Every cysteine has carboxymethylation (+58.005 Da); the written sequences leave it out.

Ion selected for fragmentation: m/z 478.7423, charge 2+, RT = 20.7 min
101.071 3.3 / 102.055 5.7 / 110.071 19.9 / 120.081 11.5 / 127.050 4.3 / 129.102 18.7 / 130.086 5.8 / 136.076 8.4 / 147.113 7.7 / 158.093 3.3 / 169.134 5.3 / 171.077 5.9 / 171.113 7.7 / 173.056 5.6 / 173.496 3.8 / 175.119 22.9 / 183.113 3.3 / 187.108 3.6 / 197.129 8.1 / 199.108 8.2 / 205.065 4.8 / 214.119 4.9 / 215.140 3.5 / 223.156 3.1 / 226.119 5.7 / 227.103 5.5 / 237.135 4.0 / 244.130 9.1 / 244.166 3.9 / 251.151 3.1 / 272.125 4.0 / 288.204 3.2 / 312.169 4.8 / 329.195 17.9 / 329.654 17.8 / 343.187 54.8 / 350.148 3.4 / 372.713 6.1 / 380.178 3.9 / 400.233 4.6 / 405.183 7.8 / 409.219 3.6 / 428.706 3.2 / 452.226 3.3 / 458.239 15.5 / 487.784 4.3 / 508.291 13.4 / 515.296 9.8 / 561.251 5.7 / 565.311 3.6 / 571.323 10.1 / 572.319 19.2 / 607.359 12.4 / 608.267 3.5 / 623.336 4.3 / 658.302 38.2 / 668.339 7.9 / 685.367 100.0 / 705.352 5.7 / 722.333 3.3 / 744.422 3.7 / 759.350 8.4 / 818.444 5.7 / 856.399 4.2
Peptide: GDVNIEGPR, secure
Modifications: none
Precursor error: -2.4 ppm
Intensity explained: 42%
Backbone bonds with an ion: 6 of 8
Precursor neutral mass: 955.470 Da
Matched peaks: 175.119 y1, 329.195 y3, 458.239 y4, 571.323 y5, 685.367 y6, 343.187 y6^2, 173.056 b2, 272.125 b3, 158.093 y1-NH3, 312.169 y3-NH3, 668.339 y6-NH3, 244.130 a3, 214.119 internal VN, 102.055 immonium E

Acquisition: Sample from Sus scrofa. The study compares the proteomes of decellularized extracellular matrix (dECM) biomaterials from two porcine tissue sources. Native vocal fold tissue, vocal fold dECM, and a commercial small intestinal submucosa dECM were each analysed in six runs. Sample conditions: material: vocal fold; treatment: decellularized. The proteins were cleaved with trypsin. The instrument used was Orbitrap Fusion.